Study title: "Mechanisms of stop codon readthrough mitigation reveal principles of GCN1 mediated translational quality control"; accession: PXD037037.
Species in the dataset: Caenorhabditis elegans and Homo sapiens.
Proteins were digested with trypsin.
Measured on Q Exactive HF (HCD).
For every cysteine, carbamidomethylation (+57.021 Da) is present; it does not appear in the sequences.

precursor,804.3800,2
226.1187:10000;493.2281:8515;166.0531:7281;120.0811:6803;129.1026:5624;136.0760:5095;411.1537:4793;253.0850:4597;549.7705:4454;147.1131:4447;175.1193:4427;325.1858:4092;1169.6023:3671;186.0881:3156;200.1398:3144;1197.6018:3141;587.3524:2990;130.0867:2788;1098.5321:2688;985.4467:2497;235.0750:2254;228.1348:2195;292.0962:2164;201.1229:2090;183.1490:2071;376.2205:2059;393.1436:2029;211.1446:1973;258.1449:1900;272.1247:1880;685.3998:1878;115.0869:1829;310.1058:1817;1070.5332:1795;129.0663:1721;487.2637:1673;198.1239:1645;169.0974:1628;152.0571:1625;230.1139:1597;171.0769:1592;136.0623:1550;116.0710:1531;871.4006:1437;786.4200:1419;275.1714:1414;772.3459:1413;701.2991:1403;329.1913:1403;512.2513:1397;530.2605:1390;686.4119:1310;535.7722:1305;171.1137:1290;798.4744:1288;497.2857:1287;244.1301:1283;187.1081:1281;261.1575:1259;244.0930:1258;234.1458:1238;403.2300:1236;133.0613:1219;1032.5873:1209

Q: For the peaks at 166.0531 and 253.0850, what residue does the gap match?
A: Subtraction gives 87.0319, which matches the residue mass of serine (S) (87.0320).

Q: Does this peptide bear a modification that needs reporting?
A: Yes. The peptide carries the following: oxidation on M14.

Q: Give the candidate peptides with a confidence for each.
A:
1. HDRYEAVNLVTGSM(ox) (prob. 99%)

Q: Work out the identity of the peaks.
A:
b8++	493.2281
y1	166.0531
Y immonium	136.0760
y4	411.1537
y2	253.0850
b9++	549.7705
a10	1169.6023
b10	1197.6018
b9	1098.5321
b8	985.4467
y2-H2O	235.0750
y3-H2O	292.0962
y4-H2O	393.1436
internal VTG	258.1449
y3	310.1058
a9	1070.5332
b7	871.4006
b5	701.2991

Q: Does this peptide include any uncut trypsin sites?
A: Yes; the enzyme missed 1, after R3.